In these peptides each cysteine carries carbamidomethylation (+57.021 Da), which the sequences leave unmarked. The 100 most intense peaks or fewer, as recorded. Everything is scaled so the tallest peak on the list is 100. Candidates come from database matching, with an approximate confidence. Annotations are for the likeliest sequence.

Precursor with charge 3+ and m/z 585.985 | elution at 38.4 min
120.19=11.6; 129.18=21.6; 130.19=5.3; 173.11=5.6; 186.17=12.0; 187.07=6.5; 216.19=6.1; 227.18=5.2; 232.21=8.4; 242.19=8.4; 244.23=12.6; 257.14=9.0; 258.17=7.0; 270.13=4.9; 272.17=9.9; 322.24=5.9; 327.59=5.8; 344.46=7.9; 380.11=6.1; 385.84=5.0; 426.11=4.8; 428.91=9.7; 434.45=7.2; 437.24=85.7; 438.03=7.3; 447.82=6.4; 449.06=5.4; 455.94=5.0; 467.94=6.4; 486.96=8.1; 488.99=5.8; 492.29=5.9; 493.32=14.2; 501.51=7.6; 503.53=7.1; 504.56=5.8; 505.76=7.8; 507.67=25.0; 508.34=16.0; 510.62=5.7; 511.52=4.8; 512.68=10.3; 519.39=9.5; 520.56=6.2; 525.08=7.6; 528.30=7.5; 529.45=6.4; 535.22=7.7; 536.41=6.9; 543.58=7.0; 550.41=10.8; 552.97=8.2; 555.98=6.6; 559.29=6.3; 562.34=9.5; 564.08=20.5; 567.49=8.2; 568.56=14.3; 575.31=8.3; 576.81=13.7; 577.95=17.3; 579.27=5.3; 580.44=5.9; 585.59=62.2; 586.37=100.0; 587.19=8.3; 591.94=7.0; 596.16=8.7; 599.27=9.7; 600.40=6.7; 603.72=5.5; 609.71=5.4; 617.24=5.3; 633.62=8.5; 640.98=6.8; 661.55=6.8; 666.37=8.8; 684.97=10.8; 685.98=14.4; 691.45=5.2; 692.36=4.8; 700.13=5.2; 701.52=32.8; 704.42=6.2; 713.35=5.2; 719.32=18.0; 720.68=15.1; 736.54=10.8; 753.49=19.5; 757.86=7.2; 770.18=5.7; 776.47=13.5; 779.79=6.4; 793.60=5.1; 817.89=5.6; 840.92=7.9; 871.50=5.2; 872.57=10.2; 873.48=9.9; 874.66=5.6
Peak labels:
y(5): 666.37
y(6) +S: 753.49
y(13)++: 701.52
y(14)++ +I: 757.86
b(3) +AGI: 242.19
b(5) +IH: 492.29
b(9): 776.47
b(2) or y(1)-H2O: 129.18
y(4) or y(9)++: 519.39
imm. F: 120.19
Interpretation: AGIIHAGVGKVSFDEQK
Match confidence: 99%
Modifications: none; Chemical formula: C78H126N22O24; Explained intensity: 13%; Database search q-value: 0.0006; From protein: Large ribosomal subunit protein uL1 (rplA, A9W8M1); Precursor neutral mass: 1754.933 Da; Order not shown by the fragments: A1-I3, A6-G9, K10-V11, F13-K17

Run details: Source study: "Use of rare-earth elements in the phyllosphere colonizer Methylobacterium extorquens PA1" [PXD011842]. The sample comes from Methylorubrum extorquens PA1. Digestion enzyme: trypsin. Fragment spectra were generated by HCD and measured on Orbitrap Fusion. Fragment m/z values are accurate only to about 0.5.